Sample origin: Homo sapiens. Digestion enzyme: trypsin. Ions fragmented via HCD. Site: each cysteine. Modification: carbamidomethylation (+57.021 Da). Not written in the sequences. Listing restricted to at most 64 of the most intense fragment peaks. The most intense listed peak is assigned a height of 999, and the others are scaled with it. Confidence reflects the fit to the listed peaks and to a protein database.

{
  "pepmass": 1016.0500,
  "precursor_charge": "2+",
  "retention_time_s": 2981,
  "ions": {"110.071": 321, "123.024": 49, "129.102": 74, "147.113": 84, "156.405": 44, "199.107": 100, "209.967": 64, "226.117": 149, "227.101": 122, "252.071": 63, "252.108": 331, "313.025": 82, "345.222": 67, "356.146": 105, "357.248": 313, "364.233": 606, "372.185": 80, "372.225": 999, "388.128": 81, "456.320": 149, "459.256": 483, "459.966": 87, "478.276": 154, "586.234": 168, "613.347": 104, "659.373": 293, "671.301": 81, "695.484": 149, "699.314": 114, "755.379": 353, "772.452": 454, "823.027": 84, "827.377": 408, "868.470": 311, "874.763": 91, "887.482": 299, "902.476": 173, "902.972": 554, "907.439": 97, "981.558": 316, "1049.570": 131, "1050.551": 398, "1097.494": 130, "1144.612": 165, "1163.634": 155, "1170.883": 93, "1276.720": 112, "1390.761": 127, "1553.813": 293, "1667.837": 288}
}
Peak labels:
mz,ion
147.113,y1
372.225,y3
459.256,y4
659.373,y6
772.452,y7
887.482,y8
1050.551,y9
1163.634,y10
1276.720,y11
1390.761,y12
1553.813,y13
1667.837,y14
902.972,y15^2
364.233,b3
478.276,b4
755.379,b6
868.470,b7
981.558,b8
1144.612,b9
129.102,y1-18
226.117,PQ internal
252.108,HN internal
110.071,imm. H
Rank 1: LIHNYNLIYN[+0.9840]LSLSPQK
Est. probability: 99%
Modified residues: deamidation on N10; Chemical formula: C94H147N23O27; Calculated monoisotopic mass: 2030.0837 Da; Share of listed intensity explained: 69%; Bonds covered: 13 of 16; Source protein: Uncharacterized protein C1orf87 (C1orf87, Q8N0U7); Protein's organism: Homo sapiens